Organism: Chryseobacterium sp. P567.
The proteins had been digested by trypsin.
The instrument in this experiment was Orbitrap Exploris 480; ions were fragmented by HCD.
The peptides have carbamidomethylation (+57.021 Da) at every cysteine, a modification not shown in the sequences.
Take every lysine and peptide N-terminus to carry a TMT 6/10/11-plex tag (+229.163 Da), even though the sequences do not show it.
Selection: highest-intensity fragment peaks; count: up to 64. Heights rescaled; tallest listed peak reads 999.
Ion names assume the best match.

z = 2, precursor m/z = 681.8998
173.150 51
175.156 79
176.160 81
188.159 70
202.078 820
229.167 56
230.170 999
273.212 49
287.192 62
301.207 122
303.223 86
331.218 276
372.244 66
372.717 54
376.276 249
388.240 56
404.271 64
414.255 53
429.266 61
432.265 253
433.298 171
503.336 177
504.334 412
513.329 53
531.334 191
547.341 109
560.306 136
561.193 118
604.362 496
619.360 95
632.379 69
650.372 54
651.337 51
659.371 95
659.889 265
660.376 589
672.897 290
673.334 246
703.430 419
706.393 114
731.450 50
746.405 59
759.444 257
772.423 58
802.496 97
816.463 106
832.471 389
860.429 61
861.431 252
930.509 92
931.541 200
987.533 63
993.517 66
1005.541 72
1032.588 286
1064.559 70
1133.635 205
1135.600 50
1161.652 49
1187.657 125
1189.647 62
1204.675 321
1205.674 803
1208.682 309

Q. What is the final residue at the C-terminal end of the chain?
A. Lysine, symbol K.

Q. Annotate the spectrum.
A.
y(1) +K	376.276
y(2) +G	433.298
y(3) +N	547.341
y(4) +G	604.362
y(5) +V	703.430
y(6) +E	832.471
y(7) +V	931.541
y(8) +T	1032.588
b(1) +T	331.218
b(2) +T	432.265
b(3) +V	531.334
b(4) +E	660.376
b(5) +V	759.444
b(6) +G	816.463
b(7) +N	930.509
b(8) +G	987.533
b(2)-18	414.255
a(1)	303.223
a(2)	404.271
a(3)	503.336
a(4)	632.379
a(5)	731.450
precursor-18^2	672.897
intact tag	230.170

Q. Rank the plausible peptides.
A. TTVEVGNGK 0.99

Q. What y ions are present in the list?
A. y1, y2, y3, y4, y5, y6, y7 and y8.

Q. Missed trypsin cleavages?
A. Missed cleavages: none.

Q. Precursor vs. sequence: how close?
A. Since the calculated m/z is 681.9033, the error works out to -5.1 ppm.